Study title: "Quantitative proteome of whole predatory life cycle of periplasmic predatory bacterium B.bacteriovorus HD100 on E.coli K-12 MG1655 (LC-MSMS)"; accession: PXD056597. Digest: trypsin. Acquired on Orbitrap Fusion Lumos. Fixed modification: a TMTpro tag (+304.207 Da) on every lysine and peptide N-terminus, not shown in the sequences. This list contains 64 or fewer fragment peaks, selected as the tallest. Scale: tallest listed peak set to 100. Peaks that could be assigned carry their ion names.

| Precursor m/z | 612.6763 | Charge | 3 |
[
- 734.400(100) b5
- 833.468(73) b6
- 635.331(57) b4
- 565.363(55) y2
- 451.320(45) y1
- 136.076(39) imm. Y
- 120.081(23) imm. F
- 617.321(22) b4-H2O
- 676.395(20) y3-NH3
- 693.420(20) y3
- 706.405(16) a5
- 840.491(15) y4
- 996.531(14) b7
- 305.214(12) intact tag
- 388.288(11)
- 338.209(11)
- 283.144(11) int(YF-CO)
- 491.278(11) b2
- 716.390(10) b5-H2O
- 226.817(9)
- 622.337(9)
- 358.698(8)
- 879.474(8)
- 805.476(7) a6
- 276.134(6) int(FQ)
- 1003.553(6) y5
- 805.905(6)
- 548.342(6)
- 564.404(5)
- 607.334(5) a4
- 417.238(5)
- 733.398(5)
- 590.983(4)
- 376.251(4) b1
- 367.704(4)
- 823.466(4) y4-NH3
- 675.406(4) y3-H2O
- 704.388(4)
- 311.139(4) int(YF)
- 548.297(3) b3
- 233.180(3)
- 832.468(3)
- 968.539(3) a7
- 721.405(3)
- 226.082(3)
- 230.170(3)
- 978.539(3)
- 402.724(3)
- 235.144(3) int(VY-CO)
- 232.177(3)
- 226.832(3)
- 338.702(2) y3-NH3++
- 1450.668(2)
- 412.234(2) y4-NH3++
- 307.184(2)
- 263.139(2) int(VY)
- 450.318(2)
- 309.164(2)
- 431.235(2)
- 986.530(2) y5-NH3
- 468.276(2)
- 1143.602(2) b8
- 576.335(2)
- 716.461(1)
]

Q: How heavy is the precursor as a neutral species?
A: 1835.007 Da, which is the difference m/z − 1.00728 multiplied by 3.

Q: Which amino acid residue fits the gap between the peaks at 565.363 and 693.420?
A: The residue mass of glutamine (Q) is 128.059, which matches the gap of 128.057.

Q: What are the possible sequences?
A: ADGSVVYFQNK
Match confidence: confident

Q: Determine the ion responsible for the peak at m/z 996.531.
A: The peak at m/z 996.531 belongs to b7, i.e. the first 7 residues (ADGSVVY), charge 1+.

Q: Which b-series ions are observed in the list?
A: b1, b2, b3, b4, b5, b6, b7 and b8.

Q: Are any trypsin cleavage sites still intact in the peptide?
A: None present.

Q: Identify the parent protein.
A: Uncharacterized protein (Bd0810, Q6MPN8), residues 101 to 111.